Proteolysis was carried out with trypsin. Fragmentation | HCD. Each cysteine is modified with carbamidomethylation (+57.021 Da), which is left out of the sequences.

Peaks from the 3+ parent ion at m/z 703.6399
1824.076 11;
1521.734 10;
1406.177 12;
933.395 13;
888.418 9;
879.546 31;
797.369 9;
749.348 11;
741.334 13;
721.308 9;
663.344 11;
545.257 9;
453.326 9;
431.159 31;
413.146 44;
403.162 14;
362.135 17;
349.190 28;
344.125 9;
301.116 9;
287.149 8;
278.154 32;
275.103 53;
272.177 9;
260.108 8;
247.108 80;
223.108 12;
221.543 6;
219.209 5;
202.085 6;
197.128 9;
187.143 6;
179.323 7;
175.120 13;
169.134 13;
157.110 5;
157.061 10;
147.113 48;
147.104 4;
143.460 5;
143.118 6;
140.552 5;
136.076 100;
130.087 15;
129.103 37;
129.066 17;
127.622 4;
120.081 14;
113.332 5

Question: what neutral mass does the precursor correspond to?
2107.898 Da, obtained as 3 × (m/z − 1.00728).

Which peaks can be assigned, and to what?
147.113 (y1+ +K), 278.154 (y2+ +M), 349.190 (y3+ +A), 721.308 (y6+ +NEE), 933.395 (y8+ +PD), 545.257 (y9++ +R), 749.348 (y12++ +NFF), 275.103 (b2+ +[-17.0265]-QY), 362.135 (b3+ +S), 129.103 (y1-H2O+), 130.087 (y1-NH3+), 344.125 (b3-H2O+), 431.159 (b4-H2O+), 247.108 (a2+), 120.081 (imm F), 136.076 (imm Y)

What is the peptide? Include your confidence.
[-17.0265]-QYSSYNFFRPDNEEAMK [99%]

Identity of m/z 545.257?
The peak at m/z 545.257 is the ion y9++, which here means the last 9 residues (RPDNEEAMK), charge 2+.

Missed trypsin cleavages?
None were missed.